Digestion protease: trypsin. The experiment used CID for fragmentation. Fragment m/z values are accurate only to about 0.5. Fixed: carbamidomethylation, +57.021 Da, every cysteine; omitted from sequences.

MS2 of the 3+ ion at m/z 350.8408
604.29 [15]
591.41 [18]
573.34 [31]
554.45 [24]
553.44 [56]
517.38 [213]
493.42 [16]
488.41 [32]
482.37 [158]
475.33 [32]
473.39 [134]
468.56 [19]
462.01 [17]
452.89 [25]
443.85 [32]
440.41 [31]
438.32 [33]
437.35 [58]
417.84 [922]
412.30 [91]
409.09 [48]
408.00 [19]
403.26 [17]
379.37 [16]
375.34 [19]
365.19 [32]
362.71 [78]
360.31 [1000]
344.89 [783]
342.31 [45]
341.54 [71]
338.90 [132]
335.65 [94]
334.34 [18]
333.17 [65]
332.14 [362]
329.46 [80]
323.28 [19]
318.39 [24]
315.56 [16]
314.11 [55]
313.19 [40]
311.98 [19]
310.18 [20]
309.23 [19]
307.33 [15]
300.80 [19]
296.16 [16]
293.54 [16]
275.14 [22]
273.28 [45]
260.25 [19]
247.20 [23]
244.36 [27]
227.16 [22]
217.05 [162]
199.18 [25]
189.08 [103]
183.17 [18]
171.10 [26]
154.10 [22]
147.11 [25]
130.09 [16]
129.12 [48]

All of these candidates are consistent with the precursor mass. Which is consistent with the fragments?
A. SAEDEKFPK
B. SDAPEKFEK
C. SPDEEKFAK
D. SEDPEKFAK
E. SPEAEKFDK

D = SEDPEKFAK. How many b and y ions does each candidate match? 6 for A, 3 for B, 8 for C, 12 for D and 5 for E.

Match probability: 0.99
Fragment matches: y6(2+) (360.31), y7(2+) (417.84), prec-H2O(3+) (344.89), b3 (332.14), b2 (217.05), y8(2+) (482.37), y8-H2O(2+) (473.39), a2 (189.08), b3-H2O (314.11), y3 (365.19), y1 (147.11), b8(2+) (452.89), y4(2+) (247.20)